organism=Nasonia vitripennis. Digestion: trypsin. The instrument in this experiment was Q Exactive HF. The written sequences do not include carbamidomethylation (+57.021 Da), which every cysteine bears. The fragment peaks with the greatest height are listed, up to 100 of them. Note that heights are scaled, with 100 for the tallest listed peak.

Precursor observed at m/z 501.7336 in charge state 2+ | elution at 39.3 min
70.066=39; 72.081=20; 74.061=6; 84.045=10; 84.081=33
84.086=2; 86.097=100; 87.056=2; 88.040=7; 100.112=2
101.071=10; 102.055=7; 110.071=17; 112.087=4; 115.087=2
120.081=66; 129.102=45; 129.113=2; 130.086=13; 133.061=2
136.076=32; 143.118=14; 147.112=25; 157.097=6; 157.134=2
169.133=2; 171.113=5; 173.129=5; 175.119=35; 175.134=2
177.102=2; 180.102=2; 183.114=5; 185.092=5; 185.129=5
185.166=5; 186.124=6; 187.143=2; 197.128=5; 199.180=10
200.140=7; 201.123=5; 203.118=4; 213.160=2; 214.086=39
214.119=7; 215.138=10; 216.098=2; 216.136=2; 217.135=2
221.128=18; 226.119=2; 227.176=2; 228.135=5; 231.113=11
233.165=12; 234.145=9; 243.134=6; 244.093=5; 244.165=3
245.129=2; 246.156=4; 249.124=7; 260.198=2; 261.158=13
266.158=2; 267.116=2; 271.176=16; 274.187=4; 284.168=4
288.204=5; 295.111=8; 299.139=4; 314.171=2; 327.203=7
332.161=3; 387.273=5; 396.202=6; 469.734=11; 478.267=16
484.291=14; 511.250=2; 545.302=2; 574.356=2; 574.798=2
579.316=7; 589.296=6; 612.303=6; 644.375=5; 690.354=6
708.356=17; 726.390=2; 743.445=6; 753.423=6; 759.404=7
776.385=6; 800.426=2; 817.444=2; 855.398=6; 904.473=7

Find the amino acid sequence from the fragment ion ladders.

Precursor record: m/z 501.7336 | charge 2+ | neutral mass 1001.453 Da.

Start at 19.018 (water plus a proton) and follow the y series from the C-terminus:
y1 147.112: +128.094 = K
y2 234.145: +87.033 = S
y4 478.267: +244.122 = maybe F + P, or L/I + M; order not shown
y5 579.316: +101.049 = T
y6 708.356: +129.040 = E
y7 855.398: +147.042 = M(+15.99)
Step from the last y ion to MH+: 147.06 = F

Together the steps give FM[+15.9949]ET[gap 244.122]SK, with each open stretch written as its mass.

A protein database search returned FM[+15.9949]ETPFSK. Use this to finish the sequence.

244.122: PF, 244.121 by calculation
The peptide's calculated mass is 1001.453 Da.

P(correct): 0.99
Peak annotations: 70.066 [imm P], 74.061 [imm T], 84.045 [imm E-H2O], 84.081 [imm K-NH3], 102.055 [imm E], 120.081 [imm F], 129.102 [y1-H2O], 130.086 [y1-NH3], 147.112 [y1], 216.136 [y2-H2O], 231.113 [b2-CH4SO], 234.145 [y2], 267.116 [a2], 295.111 [b2], 332.161 [internal PFS], 469.734 [p-CH4SO²⁺], 478.267 [y4], 579.316 [y5], 708.356 [y6], 855.398 [y7]